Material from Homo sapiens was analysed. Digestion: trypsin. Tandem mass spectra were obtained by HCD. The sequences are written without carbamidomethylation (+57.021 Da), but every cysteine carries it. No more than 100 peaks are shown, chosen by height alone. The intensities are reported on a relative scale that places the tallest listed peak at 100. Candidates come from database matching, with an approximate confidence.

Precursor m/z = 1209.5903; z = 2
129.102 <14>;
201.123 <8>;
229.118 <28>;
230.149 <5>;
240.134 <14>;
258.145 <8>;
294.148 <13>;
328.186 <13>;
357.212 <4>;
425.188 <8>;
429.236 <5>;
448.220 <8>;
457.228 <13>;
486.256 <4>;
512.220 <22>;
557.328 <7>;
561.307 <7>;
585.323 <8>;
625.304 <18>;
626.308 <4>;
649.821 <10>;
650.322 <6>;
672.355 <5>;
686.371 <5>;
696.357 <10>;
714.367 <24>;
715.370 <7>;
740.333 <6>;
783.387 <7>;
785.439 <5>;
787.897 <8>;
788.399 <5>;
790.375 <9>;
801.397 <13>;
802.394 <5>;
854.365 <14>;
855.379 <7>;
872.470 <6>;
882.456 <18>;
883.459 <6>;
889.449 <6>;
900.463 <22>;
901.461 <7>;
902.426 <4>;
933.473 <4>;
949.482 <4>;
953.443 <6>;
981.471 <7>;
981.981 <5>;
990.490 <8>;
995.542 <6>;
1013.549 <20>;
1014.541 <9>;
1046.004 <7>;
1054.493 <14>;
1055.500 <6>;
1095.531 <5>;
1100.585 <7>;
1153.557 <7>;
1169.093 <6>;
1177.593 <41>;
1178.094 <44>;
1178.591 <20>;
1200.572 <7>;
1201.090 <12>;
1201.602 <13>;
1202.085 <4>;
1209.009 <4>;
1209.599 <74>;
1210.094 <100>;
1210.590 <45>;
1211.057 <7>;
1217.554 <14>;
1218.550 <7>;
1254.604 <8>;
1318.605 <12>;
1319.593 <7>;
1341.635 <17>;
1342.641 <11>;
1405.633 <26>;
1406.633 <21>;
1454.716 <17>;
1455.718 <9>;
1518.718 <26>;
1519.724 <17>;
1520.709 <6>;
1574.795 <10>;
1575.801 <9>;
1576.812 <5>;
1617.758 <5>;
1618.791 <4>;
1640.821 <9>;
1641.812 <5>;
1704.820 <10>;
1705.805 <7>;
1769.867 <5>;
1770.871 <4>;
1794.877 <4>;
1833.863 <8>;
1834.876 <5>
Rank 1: VEVEKESVLSTYTVNDLSMM[Oxidation]K, probable, 95%
Modified residues: oxidation on M20
Chemical formula: C103H172N24O38S2
Calculated mass: 2417.1706 Da
Precursor mass error: -1.9 ppm
Intensity explained: 88%
From protein: Carnosine N-methyltransferase (CARNMT1, Q8N4J0)
Residues: 375-395
Order taken from the database: V1-E2, M20-K21
Fragment assignments: y2 at 294.15, y3 at 425.19, y4 at 512.22, y5 at 625.30, y6 at 740.33, y7 at 854.37, y8 at 953.44, y9 at 1054.49, y10 at 1217.55, y11 at 1318.61, y12 at 1405.63, y13 at 1518.72, y15 at 1704.82, y16 at 1833.86, y17++ at 981.47, y18++ at 1046.00, y19++ at 1095.53, b2 at 229.12, b3 at 328.19, b4 at 457.23, b5 at 585.32, b6 at 714.37, b7 at 801.40, b8 at 900.46, b9 at 1013.55, b10 at 1100.59, y1-H2O at 129.10, y2-CH4SO at 230.15, y4-CH4SO at 448.22, y5-CH4SO at 561.31, y7-CH4SO at 790.38, y8-CH4SO at 889.45, y9-CH4SO at 990.49, y10-CH4SO at 1153.56, y11-CH4SO at 1254.60, y12-CH4SO at 1341.64, y13-CH4SO at 1454.72, y15-CH4SO at 1640.82, y16-CH4SO at 1769.87, y17-CH4SO++ at 949.48, b6-H2O at 696.36, b7-H2O at 783.39, b8-H2O at 882.46, b9-H2O at 995.54, a2 at 201.12, a4 at 429.24, a5 at 557.33, a6 at 686.37, a8 at 872.47, p-CH4SO++ at 1177.59, p-H2O++ at 1200.57, p-NH3++ at 1201.09, p++ at 1209.60, internal EK-H2O at 240.13, internal EK at 258.15, internal VEK at 357.21, internal EVEK at 486.26, y5 iso1 at 626.31, b6 iso1 at 715.37, b7 iso1 at 802.39, b8-H2O iso1 at 883.46, b8 iso1 at 901.46, y17++ iso1 at 981.98, y9 iso1 at 1055.50, p-CH4SO++ iso1 at 1178.09, p-CH4SO++ iso2 at 1178.59, p-NH3++ iso1 at 1201.60, p++ iso1 at 1210.09, p++ iso2 at 1210.59, y10 iso1 at 1218.55, y12-CH4SO iso1 at 1342.64, y12 iso1 at 1406.63, y13-CH4SO iso1 at 1455.72, y13 iso1 at 1519.72, y15-CH4SO iso1 at 1641.81, y16-CH4SO iso1 at 1770.87, y16 iso1 at 1834.88